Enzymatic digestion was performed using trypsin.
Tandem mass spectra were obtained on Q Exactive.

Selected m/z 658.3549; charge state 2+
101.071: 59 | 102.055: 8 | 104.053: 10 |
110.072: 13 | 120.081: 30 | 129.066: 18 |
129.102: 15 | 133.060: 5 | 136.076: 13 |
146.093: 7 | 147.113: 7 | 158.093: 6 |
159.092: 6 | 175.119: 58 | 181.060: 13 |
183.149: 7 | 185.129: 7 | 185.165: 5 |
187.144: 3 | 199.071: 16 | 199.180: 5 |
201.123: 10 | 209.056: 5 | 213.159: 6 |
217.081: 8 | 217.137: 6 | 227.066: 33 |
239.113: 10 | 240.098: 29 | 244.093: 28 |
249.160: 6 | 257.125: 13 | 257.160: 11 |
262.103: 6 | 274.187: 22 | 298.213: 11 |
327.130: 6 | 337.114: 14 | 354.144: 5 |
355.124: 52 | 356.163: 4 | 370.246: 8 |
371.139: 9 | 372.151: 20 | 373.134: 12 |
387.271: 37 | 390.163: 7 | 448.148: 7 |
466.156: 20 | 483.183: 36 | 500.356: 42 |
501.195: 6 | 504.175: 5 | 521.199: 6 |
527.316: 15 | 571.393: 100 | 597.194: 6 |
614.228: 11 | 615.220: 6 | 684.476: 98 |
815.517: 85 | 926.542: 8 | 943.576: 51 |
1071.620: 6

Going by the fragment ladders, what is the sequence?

The precursor ion at m/z 658.3549 carries charge 2+, so its neutral mass is 1314.695 Da.

y-ion ladder, read starting at the C-terminus, from H2O plus a proton (19.018):
y1 175.119: +156.101 = R
y2 274.187: +99.068 = V
y3 387.271: +113.084 = L/I
y4 500.356: +113.085 = L/I
y5 571.393: +71.037 = A
y6 684.476: +113.083 = L/I
y7 815.517: +131.041 = M
y8 943.576: +128.059 = Q
What remains between the final y ion and the whole peptide (MH+)? 372.13 = an unread stretch

From a start of one proton (1.007), the b ions read from the N-terminal end:
b 373.134: +372.127 = an unread stretch
b 501.195: +128.061 = Q

Partial sequence: (372.127 Da)QMLALLVR. Read L as L or I.

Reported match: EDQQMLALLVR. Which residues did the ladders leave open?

372.127: EDQ, 372.128 by calculation
Its calculated mass is 1314.697 Da, and the precursor gives 1314.695.

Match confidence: 99%
Ion assignments:
101.071 → imm Q
102.055 → a1
104.053 → imm M
158.093 → y1-NH3
175.119 → y1
185.129 → int. LA
185.165 → int. LV-CO
213.159 → int. LV
217.081 → a2
227.066 → b2-H2O
244.093 → int. DQ
257.125 → int. QQ
257.160 → y2-NH3
274.187 → y2
298.213 → int. LAL
355.124 → b3-H2O
370.246 → y3-NH3
372.151 → int. DQQ
373.134 → b3
387.271 → y3
483.183 → b4-H2O
500.356 → y4
501.195 → b4
571.393 → y5
614.228 → b5-H2O
684.476 → y6
815.517 → y7
926.542 → y8-NH3
943.576 → y8